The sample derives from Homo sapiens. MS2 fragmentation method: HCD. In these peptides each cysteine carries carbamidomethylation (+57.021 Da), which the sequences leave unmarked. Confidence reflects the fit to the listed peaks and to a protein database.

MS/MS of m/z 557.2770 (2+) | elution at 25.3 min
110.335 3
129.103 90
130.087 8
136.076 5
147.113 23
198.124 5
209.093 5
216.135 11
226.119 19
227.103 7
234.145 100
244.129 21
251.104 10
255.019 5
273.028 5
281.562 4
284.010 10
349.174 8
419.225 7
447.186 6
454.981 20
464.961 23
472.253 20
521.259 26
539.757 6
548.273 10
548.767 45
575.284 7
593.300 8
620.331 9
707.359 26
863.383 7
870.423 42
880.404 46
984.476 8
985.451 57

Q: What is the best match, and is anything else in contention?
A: KDYSVTAN[Deamidated]SK - very high

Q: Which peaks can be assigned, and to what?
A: 234.145: y2; 129.103: y1-H2O; 985.451: y9; 880.404: b8; 548.767: prec-NH3²⁺; 870.423: y8; 521.259: y5; 707.359: y7; 147.113: y1; 244.129: b2; 226.119: b2-H2O; 216.135: a2; 548.273: prec-H2O²⁺; 251.104: int. YS; 620.331: y6; 593.300: b5; 349.174: y3; 130.087: y1-NH3; 863.383: b8-NH3; 227.103: b2-NH3; 575.284: b5-H2O; 136.076: Y immonium

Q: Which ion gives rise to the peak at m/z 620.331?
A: The annotation at m/z 620.331 is y6, which stands for the last 6 residues (VTANSK), charge 1+.